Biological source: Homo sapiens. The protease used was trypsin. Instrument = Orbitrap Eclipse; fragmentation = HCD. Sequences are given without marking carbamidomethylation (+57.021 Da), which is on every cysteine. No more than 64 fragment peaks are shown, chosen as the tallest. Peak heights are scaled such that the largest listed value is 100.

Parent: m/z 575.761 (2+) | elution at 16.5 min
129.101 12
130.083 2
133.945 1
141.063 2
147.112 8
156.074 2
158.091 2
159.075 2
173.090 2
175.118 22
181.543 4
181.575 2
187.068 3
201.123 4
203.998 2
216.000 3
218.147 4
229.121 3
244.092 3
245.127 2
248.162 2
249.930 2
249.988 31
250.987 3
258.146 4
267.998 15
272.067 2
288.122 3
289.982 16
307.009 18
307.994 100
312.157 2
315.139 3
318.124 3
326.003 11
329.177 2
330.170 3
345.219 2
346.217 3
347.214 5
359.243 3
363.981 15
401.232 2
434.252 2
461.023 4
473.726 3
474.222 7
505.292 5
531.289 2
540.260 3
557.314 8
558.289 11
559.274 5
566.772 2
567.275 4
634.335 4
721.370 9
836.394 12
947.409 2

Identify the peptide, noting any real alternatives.
ADQDSEAMKR
Confidence: 99%
Other candidates: none

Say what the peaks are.
* 158.091 = y1-17
* 159.075 = a2
* 175.118 = y1
* 187.068 = b2
* 434.252 = y3
* 473.726 = y8-18^2
* 474.222 = y8-17^2
* 505.292 = y4
* 634.335 = y5
* 721.370 = y6
* 836.394 = y7
* 947.409 = y8-17

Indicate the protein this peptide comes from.
Talin-1 (TLN1, Q9Y490), residues 2446 to 2455.